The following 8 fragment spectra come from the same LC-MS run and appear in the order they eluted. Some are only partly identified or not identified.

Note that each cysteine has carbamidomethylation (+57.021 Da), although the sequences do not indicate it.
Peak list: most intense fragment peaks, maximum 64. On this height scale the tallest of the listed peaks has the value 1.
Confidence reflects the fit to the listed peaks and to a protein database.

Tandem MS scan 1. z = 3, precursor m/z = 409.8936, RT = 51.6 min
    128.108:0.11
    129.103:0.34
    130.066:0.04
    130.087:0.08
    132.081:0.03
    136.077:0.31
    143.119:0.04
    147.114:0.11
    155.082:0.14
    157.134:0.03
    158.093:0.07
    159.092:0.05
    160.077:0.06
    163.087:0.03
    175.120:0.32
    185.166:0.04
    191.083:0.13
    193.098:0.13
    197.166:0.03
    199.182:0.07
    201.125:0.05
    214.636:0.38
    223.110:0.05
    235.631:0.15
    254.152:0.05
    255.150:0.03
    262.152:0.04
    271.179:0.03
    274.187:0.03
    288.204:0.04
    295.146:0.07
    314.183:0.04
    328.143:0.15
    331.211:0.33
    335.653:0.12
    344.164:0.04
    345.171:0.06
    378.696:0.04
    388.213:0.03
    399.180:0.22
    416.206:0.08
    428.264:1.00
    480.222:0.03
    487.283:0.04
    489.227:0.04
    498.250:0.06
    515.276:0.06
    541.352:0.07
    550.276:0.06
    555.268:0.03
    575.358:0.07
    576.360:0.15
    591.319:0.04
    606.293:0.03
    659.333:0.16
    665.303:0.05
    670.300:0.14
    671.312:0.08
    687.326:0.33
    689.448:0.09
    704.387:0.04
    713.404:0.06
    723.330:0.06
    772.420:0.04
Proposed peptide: no confident match

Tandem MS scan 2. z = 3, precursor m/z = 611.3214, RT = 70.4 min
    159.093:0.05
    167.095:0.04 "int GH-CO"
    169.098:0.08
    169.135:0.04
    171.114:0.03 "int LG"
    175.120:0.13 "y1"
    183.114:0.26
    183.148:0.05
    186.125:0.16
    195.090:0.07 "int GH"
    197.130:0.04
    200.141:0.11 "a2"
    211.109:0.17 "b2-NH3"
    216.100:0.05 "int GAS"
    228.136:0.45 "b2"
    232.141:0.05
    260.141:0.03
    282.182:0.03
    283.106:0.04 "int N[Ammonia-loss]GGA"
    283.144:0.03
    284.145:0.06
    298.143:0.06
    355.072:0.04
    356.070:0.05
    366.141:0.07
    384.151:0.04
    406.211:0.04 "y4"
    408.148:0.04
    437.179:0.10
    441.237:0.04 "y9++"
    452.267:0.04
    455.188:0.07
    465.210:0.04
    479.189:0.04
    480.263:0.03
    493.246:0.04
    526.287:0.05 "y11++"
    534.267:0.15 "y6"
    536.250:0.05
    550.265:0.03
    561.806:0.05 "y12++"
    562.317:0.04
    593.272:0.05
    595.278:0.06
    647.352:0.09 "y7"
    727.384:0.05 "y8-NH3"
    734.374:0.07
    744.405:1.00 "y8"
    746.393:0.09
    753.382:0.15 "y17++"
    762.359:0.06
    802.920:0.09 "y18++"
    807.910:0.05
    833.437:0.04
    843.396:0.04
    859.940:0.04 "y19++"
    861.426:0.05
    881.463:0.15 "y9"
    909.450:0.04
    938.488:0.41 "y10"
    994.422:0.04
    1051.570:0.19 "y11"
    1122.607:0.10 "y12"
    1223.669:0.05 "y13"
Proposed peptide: LNVN[Ammonia-loss]GGATALGHPLGASGSR (0.65); or something else (0.35)

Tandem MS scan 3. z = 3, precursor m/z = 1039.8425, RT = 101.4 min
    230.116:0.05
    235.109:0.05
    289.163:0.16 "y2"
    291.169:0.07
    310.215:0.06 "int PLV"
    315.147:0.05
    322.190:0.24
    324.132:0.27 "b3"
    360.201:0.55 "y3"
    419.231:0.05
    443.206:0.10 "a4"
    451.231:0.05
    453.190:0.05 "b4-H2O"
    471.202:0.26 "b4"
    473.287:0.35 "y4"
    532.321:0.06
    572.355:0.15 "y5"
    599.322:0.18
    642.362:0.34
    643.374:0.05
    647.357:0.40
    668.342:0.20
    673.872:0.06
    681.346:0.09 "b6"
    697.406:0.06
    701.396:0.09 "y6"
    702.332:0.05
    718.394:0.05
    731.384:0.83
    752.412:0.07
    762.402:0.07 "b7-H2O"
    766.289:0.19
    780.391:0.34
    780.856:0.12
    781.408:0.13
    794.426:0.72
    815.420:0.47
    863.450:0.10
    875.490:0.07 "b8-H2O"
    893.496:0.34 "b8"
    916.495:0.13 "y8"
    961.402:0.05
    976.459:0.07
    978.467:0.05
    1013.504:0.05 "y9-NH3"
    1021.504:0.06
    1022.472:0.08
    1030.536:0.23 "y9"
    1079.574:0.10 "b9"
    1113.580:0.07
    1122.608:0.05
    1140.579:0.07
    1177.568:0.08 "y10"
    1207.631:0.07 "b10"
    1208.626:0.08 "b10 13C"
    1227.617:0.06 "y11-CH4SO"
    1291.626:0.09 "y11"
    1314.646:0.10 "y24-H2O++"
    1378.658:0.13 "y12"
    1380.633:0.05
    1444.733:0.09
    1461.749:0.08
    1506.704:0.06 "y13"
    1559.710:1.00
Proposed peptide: EGHFPLVIWQTGSGTQSNM[Oxidation]NTNEVIANR as its M+1 isotope (0.99)

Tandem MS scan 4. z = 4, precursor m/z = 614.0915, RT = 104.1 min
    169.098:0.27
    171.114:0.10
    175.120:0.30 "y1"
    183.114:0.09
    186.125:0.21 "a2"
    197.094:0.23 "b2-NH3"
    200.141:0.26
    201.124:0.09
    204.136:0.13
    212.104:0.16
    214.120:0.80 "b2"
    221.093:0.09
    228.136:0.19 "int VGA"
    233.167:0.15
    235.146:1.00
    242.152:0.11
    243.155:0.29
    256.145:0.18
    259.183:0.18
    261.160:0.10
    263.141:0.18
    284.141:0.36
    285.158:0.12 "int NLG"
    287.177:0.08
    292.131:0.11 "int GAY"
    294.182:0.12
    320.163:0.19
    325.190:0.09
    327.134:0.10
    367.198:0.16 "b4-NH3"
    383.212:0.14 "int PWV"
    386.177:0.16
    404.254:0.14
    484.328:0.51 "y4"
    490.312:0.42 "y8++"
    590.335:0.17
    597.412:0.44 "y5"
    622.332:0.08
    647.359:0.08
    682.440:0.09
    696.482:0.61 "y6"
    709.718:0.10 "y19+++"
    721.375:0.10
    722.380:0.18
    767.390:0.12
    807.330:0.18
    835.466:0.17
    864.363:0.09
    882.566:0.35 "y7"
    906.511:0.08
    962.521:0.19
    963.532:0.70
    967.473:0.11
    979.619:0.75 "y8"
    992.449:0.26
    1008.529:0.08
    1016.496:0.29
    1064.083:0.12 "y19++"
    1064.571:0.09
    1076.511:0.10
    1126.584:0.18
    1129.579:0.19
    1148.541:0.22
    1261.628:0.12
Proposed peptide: VNLGVGAYRDEN[Deamidated]GKPWVLPIVR (0.70); or something else (0.30)

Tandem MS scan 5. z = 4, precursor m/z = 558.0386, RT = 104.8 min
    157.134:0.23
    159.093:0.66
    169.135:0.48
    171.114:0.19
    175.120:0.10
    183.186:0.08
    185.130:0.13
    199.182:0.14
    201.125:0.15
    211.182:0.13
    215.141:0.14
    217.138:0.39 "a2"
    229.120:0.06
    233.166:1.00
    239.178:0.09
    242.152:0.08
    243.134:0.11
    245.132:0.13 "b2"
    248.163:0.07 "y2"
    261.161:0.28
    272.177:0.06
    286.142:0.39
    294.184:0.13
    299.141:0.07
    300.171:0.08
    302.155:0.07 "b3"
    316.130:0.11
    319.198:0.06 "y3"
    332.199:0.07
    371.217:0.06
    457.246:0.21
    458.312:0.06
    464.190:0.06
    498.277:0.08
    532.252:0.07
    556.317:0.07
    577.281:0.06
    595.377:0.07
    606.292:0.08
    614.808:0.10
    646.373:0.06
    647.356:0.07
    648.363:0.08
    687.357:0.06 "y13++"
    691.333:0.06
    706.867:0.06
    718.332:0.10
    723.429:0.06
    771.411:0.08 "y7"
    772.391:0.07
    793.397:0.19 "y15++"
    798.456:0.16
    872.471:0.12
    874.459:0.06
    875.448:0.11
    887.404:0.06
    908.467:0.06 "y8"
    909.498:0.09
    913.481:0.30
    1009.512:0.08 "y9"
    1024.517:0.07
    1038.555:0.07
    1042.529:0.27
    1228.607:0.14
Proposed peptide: IMGLDLPDGGHLTHGFFTATK as its M+1 isotope (0.90)

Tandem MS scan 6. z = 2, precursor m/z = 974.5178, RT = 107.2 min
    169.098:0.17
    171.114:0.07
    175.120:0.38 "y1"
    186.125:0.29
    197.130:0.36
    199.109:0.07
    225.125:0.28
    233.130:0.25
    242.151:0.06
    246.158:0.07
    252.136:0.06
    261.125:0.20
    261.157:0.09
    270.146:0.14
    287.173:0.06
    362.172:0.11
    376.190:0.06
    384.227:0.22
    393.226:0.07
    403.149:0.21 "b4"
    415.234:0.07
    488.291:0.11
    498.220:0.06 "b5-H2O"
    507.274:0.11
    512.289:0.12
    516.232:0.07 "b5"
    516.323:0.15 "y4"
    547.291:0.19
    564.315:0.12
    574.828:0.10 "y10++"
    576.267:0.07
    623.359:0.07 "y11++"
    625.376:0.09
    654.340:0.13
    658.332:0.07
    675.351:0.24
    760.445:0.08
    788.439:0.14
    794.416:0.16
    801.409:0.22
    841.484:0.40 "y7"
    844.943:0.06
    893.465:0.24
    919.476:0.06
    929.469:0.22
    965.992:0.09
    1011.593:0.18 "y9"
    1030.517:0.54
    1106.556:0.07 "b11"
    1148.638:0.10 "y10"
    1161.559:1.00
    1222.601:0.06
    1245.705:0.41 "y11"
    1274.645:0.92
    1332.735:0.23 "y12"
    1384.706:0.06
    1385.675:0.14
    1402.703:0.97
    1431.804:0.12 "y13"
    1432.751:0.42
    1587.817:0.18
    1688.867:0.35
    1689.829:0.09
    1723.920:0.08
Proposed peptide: GTEDIVSPHGIPLDLLDR as its M+1 isotope (0.99)

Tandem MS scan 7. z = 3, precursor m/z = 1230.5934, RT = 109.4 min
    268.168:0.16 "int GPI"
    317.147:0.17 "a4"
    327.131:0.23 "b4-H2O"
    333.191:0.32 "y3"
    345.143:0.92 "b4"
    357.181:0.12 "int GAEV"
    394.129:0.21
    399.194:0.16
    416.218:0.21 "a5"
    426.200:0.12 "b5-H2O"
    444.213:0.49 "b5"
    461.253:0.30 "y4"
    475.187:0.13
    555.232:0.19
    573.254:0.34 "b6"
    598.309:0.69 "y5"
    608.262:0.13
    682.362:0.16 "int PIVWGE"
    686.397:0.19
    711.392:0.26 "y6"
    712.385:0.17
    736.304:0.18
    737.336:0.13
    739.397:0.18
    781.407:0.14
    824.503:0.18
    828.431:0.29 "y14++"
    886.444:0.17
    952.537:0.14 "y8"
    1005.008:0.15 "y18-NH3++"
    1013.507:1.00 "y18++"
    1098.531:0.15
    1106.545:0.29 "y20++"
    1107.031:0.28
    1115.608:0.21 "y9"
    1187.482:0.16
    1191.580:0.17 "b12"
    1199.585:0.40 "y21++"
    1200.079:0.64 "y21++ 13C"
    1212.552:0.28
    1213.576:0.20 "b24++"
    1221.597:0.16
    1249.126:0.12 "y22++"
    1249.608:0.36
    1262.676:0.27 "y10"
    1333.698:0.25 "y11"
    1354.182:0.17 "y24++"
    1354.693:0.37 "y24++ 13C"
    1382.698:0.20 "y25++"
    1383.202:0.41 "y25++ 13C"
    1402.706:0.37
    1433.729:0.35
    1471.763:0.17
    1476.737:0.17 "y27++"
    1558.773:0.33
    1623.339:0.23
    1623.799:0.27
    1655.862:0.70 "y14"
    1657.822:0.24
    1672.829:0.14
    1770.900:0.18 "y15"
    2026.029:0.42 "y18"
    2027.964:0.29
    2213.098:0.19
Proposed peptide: SGAEVEYSTGPIVWGEPGTN[Deamidated]GQHAFYQLIHQGTR as its M+2 isotope (0.90)

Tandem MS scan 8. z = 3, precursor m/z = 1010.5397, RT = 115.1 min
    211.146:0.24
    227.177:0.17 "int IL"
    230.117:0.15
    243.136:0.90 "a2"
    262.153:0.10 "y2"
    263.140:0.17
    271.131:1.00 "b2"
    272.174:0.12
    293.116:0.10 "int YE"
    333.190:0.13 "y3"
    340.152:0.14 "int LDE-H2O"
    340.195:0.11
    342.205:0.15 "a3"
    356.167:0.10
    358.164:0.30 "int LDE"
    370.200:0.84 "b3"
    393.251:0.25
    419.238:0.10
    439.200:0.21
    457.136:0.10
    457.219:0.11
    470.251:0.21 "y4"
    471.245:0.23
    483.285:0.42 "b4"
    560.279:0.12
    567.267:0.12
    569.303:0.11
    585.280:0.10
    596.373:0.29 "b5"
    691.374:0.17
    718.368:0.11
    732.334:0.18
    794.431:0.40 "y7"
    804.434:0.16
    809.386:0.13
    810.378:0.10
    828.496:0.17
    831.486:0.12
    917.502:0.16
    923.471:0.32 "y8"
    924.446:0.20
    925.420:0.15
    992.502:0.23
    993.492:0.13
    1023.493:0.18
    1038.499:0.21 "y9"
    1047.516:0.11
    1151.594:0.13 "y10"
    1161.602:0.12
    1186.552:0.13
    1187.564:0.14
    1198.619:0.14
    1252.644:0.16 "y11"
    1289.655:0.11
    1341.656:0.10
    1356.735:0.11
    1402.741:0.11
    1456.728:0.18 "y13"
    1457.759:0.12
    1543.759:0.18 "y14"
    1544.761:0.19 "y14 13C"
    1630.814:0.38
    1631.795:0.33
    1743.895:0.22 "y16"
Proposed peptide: [Acetyl]-DLVILLYETALLSSGFTLDEPQVHASR (0.85); or something else (0.15)

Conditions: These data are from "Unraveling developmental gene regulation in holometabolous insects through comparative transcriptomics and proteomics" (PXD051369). The sample derives from Bombyx mori. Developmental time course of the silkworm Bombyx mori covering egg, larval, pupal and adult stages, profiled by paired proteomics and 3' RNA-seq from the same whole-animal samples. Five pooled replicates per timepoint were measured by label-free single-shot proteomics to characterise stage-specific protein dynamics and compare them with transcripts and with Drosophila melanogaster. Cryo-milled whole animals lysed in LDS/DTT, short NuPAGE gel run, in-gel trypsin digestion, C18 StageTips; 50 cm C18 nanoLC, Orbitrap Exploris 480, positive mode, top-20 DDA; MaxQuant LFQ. Conditions of this sample: material: whole animal; time: egg, freshly laid (white); stage: egg. Digestion of the proteins employed trypsin. Fragmentation was carried out by HCD, with Orbitrap Exploris 480 as the instrument.